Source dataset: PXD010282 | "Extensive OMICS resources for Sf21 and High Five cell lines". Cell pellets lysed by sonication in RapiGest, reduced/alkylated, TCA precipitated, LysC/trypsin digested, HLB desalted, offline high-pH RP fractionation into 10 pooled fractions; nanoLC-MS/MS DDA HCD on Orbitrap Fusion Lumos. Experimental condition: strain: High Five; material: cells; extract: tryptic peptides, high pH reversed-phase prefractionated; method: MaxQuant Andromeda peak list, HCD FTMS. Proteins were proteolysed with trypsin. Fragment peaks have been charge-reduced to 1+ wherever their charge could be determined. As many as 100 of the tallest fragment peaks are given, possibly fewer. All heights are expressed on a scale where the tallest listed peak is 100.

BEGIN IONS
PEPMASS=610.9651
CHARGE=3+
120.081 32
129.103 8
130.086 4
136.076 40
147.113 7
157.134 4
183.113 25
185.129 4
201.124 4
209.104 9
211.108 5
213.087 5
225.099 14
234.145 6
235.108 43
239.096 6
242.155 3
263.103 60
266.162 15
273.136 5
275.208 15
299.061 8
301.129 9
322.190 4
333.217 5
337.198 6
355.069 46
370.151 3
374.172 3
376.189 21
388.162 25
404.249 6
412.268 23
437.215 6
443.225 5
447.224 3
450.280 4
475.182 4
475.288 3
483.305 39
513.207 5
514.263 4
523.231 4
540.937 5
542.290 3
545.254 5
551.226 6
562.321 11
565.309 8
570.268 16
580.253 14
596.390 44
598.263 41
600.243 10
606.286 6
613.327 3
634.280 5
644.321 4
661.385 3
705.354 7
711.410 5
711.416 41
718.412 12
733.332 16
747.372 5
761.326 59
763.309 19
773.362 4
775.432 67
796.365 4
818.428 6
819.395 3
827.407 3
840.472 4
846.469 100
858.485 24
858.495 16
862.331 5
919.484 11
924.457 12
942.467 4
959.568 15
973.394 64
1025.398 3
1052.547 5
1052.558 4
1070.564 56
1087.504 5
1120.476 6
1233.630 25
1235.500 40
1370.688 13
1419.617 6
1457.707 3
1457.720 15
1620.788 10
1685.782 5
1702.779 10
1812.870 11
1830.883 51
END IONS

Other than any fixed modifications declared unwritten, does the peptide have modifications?
Yes. Reportable: cyclisation to pyroglutamate on the N-terminus.

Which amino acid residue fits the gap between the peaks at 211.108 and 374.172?
The difference is 163.064, which corresponds to tyrosine (Y), residue mass 163.063.

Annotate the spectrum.
147.113 = y1 | 275.208 = y2 | 412.268 = y3 | 483.305 = y4 | 242.155 = y4²⁺ | 596.390 = y5 | 711.416 = y6 | 858.485 = y7 | 1070.564 = y9 | 1233.630 = y10 | 1370.688 = y11 | 1457.720 = y12 | 1620.788 = y13 | 211.108 = b2 | 374.172 = b3 | 598.263 = b5 | 761.326 = b6 | 1120.476 = b9 | 1235.500 = b10 | 1419.617 = b12 | 129.103 = y1-H2O | 130.086 = y1-NH3 | 840.472 = y7-H2O | 1052.547 = y9-H2O | 580.253 = b5-H2O | 183.113 = a2 | 570.268 = a5 | 733.332 = a6 | 1830.883 = prec | 157.134 = internal LA-CO | 185.129 = internal LA | 209.104 = internal AH | 213.087 = internal PD | 225.099 = internal SH | 235.108 = internal DF-CO | 263.103 = internal DF | 266.162 = internal HK | 273.136 = internal HY-CO | 301.129 = internal HY | 322.190 = internal LAH | 337.198 = internal AHK | 370.151 = internal YSH-H2O | 376.189 = internal FDL | 388.162 = internal YSH | 437.215 = internal DLAH | 447.224 = internal FDLA | 450.280 = internal LAHK | 475.182 = internal PDFD | 513.207 = internal HYPD | 551.226 = internal YSHY | 120.081 = imm F | 136.076 = imm Y

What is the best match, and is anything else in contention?
[Gln->pyro-Glu]-QVYSHYPDFDLAHKK
Confidence: 99%

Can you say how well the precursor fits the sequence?
Theoretical m/z 610.9652; mass error -0.1 ppm.

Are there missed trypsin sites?
1 altogether: after K14.